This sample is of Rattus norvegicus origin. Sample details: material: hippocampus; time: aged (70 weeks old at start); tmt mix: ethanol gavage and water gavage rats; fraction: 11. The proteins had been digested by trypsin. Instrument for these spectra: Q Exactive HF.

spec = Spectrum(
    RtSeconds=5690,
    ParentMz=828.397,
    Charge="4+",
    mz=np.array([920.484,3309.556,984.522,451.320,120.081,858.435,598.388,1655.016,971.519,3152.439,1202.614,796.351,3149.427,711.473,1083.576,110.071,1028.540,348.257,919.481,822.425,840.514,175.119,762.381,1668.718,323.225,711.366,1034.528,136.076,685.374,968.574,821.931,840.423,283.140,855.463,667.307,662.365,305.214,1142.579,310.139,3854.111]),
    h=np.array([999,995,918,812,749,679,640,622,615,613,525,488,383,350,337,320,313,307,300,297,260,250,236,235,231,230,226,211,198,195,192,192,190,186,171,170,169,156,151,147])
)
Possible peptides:
* (tmtpro)-DLEFTIYDDDDVSPFLDGLEERPQR + a sodium ion in place of a proton (+21.982 Da) (site open), 0.40
* another sequence or form, 0.60
Measured neutral mass: 3309.559 Da
Interpreted peaks:
- 175.119: y1
- 685.374: y5
- 984.522: y8
- 821.931: y14++
- 662.365: b3
- 1668.718: b11
- 120.081: imm. F
- 136.076: imm. Y
- 305.214: whole tag
- 822.425: y14++ isotope